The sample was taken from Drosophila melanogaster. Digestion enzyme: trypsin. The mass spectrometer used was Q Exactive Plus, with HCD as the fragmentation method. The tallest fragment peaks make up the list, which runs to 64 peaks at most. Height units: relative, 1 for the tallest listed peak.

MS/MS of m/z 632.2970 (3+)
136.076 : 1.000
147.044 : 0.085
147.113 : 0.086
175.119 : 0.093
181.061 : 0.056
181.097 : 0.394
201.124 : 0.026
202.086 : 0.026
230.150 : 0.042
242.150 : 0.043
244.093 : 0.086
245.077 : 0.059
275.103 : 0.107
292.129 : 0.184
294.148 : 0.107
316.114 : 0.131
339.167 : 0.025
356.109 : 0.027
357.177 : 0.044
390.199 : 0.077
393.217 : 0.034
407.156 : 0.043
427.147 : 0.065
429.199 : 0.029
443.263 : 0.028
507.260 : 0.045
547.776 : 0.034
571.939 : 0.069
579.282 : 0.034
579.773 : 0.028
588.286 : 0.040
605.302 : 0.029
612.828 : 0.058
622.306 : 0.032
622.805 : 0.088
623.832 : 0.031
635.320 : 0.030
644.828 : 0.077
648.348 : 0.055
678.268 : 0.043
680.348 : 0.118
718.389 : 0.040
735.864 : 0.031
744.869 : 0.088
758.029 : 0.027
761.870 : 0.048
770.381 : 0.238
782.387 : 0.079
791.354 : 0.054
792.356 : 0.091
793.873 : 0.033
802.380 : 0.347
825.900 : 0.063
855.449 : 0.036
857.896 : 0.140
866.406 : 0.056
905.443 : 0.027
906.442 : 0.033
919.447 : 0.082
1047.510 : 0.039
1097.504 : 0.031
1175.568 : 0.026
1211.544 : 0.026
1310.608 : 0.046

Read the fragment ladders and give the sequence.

For the precursor at m/z 632.2970 in charge state 3+, the neutral mass is 1893.869 Da.

In the y series, reading runs from the C-terminus and begins at water plus a proton (19.018):
y1 147.113: +128.095 = K
y2 294.148: +147.035 = M(+15.99)
y3 393.217: +99.069 = V
y4 507.260: +114.043 = N
y5 635.320: +128.060 = Q
y6 782.387: +147.067 = F
y7 919.447: +137.060 = H
y8 1047.510: +128.063 = Q
y9 1175.568: +128.058 = Q
What remains between the final y ion and the whole peptide (MH+)? 719.31 = a gap, left open

Here is the b series, read from the N-terminus and starting from a proton (1.007):
b2 292.129: +291.122 = a gap, perhaps Q + Y
b3 407.156: +115.027 = D

Given the precursor mass, the b ion at 407.156 and the y ion at 1175.568 break bonds that are 313.16 apart: a gap, left open

Sequence with mass gaps: (291.122 Da)D(313.16 Da)QQHFQNVM[Oxidation]K.

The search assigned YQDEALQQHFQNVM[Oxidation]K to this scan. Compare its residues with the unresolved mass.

- YQ: calculated 291.122, observed 291.122
- EAL: calculated 313.164, observed 313.16
Peptide mass: 1893.868 Da (calculated).

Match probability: 99%
Labelled peaks: {"147.113": "y1", "294.148": "y2", "393.217": "y3", "507.260": "y4", "635.320": "y5", "782.387": "y6", "919.447": "y7", "1047.510": "y8", "1175.568": "y9", "588.286": "y9 2+", "644.828": "y10 2+", "680.348": "y11 2+", "744.869": "y12 2+", "802.380": "y13 2+", "866.406": "y14 2+", "292.129": "b2", "407.156": "b3", "230.150": "y2-CH4SO", "443.263": "y4-CH4SO", "718.389": "y6-CH4SO", "855.449": "y7-CH4SO", "579.773": "y9-NH3 2+", "612.828": "y10-CH4SO 2+", "648.348": "y11-CH4SO 2+", "735.864": "y12-H2O 2+", "770.381": "y13-CH4SO 2+", "793.873": "y13-NH3 2+", "857.896": "y14-NH3 2+", "275.103": "b2-NH3", "242.150": "int LQ", "244.093": "int QD", "245.077": "int DE", "316.114": "int DEA", "429.199": "int DEAL", "136.076": "imm Y"}